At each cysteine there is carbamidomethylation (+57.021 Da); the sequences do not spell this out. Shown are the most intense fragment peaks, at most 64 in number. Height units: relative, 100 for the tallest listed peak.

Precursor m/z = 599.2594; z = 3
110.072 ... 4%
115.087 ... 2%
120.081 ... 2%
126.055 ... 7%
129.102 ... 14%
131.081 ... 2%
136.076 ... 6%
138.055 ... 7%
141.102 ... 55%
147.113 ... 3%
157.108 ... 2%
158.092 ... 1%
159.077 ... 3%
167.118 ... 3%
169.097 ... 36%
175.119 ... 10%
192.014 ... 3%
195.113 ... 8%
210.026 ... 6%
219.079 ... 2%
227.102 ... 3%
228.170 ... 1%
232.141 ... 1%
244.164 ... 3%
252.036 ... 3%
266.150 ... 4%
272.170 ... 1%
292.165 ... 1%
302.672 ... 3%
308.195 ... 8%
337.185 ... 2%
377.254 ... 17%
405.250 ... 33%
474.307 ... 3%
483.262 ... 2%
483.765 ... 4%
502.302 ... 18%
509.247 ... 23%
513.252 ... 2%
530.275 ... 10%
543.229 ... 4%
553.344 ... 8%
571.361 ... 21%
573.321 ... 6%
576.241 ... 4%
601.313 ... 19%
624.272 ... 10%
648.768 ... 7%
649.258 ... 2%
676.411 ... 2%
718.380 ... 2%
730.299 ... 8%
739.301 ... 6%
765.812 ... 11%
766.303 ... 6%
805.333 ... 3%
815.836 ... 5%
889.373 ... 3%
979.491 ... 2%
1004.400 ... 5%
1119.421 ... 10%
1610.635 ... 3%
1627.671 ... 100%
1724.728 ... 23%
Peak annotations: 175.119 is y(1), 232.141 is y(2), 509.247 is y(5), 624.272 is y(6), 739.301 is y(7), 648.768 is y(13)++, 730.299 is y(14)++, 765.812 is y(15)++, 1627.671 is y(16), 543.229 is y(16)+++, 1724.728 is y(17), 169.097 is b(2), 266.150 is b(3), 337.185 is b(4), 157.108 is y(1)-H2O, 158.092 is y(1)-NH3, 1610.635 is y(16)-NH3, 805.333 is y(16)-H2O++, 141.102 is a(2), 167.118 is internal PP-CO, 195.113 is internal PP, 136.076 is immonium Y
Leading candidate: APPAYGGGRDDDDGGYGR (confidence 99%)
Monoisotopic mass: 1794.7558 Da; Matched intensity: 56%; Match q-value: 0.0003; Source protein: PH domain-containing protein (LOC100824481, I1HC41); Organism: Brachypodium distachyon; Neutral mass: 1794.756 Da; Residues the ladder does not order: G6-D11, G14-Y16

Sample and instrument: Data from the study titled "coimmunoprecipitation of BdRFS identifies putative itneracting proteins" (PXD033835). Taxon: Brachypodium distachyon. Recorded for this sample: material: leaf; health: healthy; extract: co-immunoprecipitation eluate, in-gel trypsin digest. Digestion of the proteins employed trypsin. The mass spectrometer was Q Exactive HF. Fragments with a clear isotope pattern were recalculated as singly charged ions.